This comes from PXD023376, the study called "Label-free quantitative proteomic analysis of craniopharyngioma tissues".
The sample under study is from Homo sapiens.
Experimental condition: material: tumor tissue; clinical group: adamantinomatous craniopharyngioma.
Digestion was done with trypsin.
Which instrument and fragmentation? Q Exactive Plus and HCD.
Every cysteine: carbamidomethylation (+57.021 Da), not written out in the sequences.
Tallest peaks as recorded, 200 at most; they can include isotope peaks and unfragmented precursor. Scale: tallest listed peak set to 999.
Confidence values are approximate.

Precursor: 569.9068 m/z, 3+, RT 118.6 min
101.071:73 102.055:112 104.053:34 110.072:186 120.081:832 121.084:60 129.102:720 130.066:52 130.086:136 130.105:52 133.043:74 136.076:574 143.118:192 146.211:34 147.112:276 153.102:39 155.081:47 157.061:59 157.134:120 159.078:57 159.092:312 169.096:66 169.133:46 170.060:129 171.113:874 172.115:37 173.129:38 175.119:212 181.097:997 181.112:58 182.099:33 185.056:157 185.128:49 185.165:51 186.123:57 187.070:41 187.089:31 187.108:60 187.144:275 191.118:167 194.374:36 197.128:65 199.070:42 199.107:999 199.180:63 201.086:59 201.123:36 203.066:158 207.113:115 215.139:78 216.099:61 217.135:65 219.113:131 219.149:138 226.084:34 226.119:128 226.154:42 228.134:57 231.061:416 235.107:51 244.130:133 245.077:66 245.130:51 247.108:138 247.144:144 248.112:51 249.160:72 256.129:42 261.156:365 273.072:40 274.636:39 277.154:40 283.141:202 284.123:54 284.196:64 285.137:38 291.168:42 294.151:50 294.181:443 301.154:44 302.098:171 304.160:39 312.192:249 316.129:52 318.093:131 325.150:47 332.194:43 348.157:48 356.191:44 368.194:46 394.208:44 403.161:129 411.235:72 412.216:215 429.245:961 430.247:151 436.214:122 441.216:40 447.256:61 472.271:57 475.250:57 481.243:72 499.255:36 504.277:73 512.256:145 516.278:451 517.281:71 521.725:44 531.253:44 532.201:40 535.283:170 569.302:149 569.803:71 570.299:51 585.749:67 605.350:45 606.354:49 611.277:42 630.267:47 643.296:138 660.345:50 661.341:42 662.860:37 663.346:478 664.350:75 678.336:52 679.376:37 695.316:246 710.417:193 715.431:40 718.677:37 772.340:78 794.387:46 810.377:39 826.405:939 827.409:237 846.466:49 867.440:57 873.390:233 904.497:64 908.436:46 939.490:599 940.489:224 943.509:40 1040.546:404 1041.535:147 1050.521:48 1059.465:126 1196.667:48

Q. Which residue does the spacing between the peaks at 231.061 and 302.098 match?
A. gap=71.037; residue=alanine (A); residue mass=71.037

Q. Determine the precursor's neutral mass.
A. Subtract 1.00728 from the m/z and multiply the result by 3: 1706.699 Da.

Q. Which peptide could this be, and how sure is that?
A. DDAFAEWTEMAHER - 99%

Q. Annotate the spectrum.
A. 102.055 E immonium, 104.053 M immonium, 110.072 H immonium, 120.081 F immonium, 121.084 F immonium+i, 159.092 W immonium, 175.119 y1, 203.066 a2, 231.061 b2, 302.098 b3, 304.160 y2, 441.216 y3, 512.256 y4, 521.725 y8-NH3^2, 585.749 y9-H2O^2, 643.296 y5, 772.340 y6, 873.390 y7, 1059.465 y8

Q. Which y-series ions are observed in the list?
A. y1, y2, y3, y4, y5, y6, y7 and y8.

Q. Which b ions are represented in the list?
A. b2 and b3.